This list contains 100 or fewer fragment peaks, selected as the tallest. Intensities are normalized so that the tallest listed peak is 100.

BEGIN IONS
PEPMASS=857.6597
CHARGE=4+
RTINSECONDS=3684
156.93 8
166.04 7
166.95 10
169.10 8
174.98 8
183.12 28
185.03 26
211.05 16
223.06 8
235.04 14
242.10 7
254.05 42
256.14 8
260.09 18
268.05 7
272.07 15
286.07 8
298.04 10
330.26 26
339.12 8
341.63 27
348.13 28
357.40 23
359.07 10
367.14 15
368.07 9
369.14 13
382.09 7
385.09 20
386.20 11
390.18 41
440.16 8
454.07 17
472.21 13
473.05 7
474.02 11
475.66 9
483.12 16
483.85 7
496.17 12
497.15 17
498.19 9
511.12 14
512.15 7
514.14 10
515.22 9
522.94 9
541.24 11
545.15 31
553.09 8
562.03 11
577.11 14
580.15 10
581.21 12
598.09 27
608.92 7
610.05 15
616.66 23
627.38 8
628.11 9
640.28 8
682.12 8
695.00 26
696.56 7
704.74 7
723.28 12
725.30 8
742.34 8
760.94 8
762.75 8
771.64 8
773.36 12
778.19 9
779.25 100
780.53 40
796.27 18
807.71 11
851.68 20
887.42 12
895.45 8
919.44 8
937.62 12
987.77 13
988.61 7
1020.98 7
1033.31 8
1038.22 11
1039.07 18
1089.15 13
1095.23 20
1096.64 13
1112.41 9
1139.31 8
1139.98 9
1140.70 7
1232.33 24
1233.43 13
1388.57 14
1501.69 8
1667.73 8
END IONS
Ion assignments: no assignments
Top candidate: unknown

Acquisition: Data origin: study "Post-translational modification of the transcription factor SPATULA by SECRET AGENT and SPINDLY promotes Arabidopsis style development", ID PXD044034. The sample was obtained from Arabidopsis thaliana. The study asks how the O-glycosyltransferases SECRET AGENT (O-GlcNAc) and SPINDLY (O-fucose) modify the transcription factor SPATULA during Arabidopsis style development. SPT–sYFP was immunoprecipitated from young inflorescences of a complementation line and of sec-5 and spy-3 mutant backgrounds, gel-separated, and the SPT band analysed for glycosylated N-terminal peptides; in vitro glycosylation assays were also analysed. The sample: material: inflorescence. Protease for the digest: trypsin. Acquisition details: instrument Orbitrap Fusion, fragmentation HCD. Fragment tolerance: 0.5 m/z.